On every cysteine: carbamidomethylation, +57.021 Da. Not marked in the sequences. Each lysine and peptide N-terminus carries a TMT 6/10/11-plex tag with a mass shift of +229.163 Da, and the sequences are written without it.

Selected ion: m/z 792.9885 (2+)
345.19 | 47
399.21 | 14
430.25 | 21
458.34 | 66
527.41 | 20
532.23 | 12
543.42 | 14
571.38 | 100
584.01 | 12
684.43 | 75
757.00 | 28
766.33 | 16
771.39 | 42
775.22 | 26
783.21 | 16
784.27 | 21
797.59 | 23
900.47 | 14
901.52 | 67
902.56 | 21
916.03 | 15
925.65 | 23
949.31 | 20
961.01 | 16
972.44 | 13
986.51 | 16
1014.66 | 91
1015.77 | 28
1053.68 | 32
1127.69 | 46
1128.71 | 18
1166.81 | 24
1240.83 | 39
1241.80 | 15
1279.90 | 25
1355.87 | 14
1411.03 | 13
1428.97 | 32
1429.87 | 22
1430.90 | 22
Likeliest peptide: DLLILQQLLMR
Conf.: 99%
Formula: C69[13C]4H130N17[15N]O18S; Calculated mass: 1583.9636 Da; Intensity explained: 69%; Backbone bonds with an ion: 10 of 10; Measured neutral mass: 1583.962 Da; Order not fixed by the main ion series: none
Fragment ions:
b1+	345.19
a2+	430.25
b2+	458.34
y4+	532.23
a3+	543.42
b3+	571.38
b4+	684.43
prec-H2O++	784.27
b5+	797.59
y7+	901.52
y7+ 13C	902.56
b6+	925.65
y8+	1014.66
y8+ 13C	1015.77
b7+	1053.68
y9+	1127.69
y9+ 13C	1128.71
b8+	1166.81
y10+	1240.83
y10+ 13C	1241.80
b9+	1279.90
b10+	1411.03

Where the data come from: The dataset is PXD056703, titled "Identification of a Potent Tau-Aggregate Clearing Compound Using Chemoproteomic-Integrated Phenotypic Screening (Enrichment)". Source species: Homo sapiens. Experimental condition: strain: SH-SY5Y; material: cell lysate; extract: streptavidin enrichment of probe-labelled proteins. Proteolytic enzyme: trypsin. Instrument and fragmentation method: Orbitrap Fusion Lumos, CID. Fragment tolerance: 0.5 m/z.